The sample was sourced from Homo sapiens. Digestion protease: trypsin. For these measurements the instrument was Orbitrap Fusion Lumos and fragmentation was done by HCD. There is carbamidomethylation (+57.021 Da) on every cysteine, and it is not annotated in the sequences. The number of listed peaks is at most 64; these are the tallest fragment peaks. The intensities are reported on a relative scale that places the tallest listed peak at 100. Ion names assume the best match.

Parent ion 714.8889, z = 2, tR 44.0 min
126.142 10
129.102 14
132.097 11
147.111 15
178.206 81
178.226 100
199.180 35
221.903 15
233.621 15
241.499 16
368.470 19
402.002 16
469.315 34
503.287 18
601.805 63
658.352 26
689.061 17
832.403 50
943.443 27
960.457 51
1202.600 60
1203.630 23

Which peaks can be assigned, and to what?
147.111 is y1, 503.287 is y4, 832.403 is y7, 960.457 is y8, 1202.600 is y9, 601.805 is y9^2+, 658.352 is y10^2+, 469.315 is b3, 129.102 is y1-H2O, 943.443 is y8-NH3, 199.180 is a2

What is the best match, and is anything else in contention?
ILK(gg)QAEELNEK
Match confidence: 0.99

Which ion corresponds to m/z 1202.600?
You are looking at y9 at m/z 1202.600, which corresponds to the last 9 residues (KQAEELNEK), charge 1+.

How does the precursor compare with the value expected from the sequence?
Error in ppm: +0.9 (calculated m/z 714.8883).

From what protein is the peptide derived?
ATP-dependent DNA helicase Q1 (RECQL, P46063), residues 499 to 509.

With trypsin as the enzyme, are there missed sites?
None.